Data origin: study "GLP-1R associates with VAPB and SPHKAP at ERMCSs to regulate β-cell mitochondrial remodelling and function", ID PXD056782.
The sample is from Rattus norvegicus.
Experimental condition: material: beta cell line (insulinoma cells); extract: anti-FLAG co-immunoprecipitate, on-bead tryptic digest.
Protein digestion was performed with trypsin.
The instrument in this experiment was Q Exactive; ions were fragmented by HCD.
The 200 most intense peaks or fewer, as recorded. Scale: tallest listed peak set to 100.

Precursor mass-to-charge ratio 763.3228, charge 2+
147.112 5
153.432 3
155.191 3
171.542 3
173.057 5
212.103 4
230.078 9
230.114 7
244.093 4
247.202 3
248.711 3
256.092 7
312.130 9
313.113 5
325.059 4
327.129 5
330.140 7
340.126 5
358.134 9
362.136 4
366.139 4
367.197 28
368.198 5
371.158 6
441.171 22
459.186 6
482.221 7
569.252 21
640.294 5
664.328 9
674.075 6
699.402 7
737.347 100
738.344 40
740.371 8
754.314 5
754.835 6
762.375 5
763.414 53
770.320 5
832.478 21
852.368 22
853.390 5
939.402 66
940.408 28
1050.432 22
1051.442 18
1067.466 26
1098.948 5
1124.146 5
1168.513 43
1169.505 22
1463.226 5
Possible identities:
1) GGDGATQSDPASDGYK	99%
Formula: C61H92N18O28
Theoretical neutral mass: 1524.6328 Da
Error: -1.2 ppm
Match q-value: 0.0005
From protein: Microtubule-associated protein 7 (Map7, F1MA82)
Protein's organism: Rattus norvegicus
Order taken from the database: G1-D3, G4-A5, G14-Y15
Annotated peaks:
y7: 737.35
y9: 939.40
y11: 1168.51
y7+i: 738.34
y3: 367.20
y9+i: 940.41
y10: 1067.47
y8: 852.37
b6-H2O: 441.17
y10-NH3: 1050.43
y5: 569.25
y10-NH3+i: 1051.44
b5: 358.13
b3: 230.08
y4: 482.22
a5: 330.14
int TQ: 230.11
int SDPA: 371.16
b6: 459.19
int GD: 173.06
y6: 640.29
p-H2O²⁺: 754.31
y1: 147.11
b5-H2O: 340.13
y3+i: 368.20
int TQ-H2O: 212.10
int DGA: 244.09